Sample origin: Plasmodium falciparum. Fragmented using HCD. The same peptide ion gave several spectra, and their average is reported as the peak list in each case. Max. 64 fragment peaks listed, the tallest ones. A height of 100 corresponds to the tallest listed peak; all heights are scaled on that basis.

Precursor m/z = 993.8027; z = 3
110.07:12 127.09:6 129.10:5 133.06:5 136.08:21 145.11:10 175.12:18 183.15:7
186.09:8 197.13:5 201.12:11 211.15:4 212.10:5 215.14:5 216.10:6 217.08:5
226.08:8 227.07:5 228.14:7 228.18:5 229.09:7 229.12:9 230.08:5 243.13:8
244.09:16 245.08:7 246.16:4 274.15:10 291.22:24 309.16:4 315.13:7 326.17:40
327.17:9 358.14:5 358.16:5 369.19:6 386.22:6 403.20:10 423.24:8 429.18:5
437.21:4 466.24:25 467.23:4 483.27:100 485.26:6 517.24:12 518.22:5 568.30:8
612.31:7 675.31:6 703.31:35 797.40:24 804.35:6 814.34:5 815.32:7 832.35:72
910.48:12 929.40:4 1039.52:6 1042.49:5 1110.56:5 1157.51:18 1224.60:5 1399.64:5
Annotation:
intact tag: 145.11
y1+: 175.12
internal PL-CO: 183.15
internal NA: 186.09
internal LD-CO: 201.12
internal PL: 211.15
internal PN: 212.10
internal LE-CO: 215.14
internal EN-CO: 216.10
internal EN-H2O: 226.08
internal IN: 228.14
internal LD: 229.12
internal LE: 243.13
internal EN: 244.09
a1+: 246.16
b1+: 274.15
internal PPN: 309.16
internal ENA: 315.13
internal PLD: 326.17
internal PLD iso1: 327.17
internal NEN: 358.14
internal DLE: 358.16
y3-NH3+: 369.19
y3+: 386.22
b2+: 403.20
internal NENA: 429.18
y4-NH3+: 466.24
y4+: 483.27
b3+: 517.24
internal PLDLE: 568.30
y5+: 612.31
a5+: 675.31
b5+: 703.31
y7+: 797.40
a6+: 804.35
b6-H2O+: 814.34
b6-NH3+: 815.32
b6+: 832.35
y8+: 910.48
b7+: 929.40
y9+: 1039.52
b8+: 1042.49
y10+: 1110.56
b9+: 1157.51
y11+: 1224.60
b11+: 1399.64
Best hit: [iTRAQ4plex]-EENGEEPLDLEINENAEIGQEPPNR (99%)
Calculated monoisotopic mass: 2978.3863 Da
Order not shown by the fragments: G4-E5, L10-E11, I12-E14, G19-Q20, P23-N24